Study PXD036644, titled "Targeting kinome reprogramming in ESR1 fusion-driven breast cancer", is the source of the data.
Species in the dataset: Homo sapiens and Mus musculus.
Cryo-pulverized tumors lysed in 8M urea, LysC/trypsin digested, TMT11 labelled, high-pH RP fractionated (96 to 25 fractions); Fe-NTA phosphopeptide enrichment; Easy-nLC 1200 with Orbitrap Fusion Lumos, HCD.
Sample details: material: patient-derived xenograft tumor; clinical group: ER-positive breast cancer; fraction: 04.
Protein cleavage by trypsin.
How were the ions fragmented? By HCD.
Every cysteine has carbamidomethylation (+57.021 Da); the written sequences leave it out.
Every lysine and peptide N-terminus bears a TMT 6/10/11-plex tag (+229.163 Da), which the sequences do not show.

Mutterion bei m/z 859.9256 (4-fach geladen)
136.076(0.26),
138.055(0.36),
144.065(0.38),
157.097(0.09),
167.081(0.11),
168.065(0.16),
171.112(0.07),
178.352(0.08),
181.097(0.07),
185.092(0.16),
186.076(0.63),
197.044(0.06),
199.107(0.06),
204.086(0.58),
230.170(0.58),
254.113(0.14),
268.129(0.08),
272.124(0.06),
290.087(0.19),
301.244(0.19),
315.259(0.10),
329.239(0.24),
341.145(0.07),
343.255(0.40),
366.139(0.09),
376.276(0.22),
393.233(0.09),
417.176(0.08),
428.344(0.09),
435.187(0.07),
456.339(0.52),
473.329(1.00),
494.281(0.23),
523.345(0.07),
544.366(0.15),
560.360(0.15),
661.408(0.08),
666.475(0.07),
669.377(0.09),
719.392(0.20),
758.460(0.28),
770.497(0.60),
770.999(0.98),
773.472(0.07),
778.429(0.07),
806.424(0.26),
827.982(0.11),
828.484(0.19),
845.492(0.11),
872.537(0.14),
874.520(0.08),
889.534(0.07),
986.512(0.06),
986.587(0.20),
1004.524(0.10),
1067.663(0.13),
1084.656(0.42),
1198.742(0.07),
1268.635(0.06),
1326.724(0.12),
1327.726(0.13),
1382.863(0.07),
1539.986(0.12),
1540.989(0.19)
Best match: YTPQSPTYTPSSPSYSPSSPSYSPTSPK - 90%
Formula: C149[13C]8H232N32[15N]2O52
Theoretical neutral mass: 3435.6764 Da
Error: -0.9 ppm
Backbone bonds with an ion: 12 of 27
Organism: Mus musculus
Residues the ladder does not order: P3-Q4, P6-T7, Y8-T9, P10-Y22
What each peak is:
imm. Y 136.076
tag ion 230.170
int. PSS-H2O 254.113
int. PSS 272.124
y1 376.276
b1 393.233
int. SPSY 435.187
y2 473.329
b2 494.281
y3 560.360
y4 661.408
b4 719.392
y5 758.460
a5 778.429
b5 806.424
y6 845.492
b7-H2O 986.512
b7 1004.524
b9 1268.635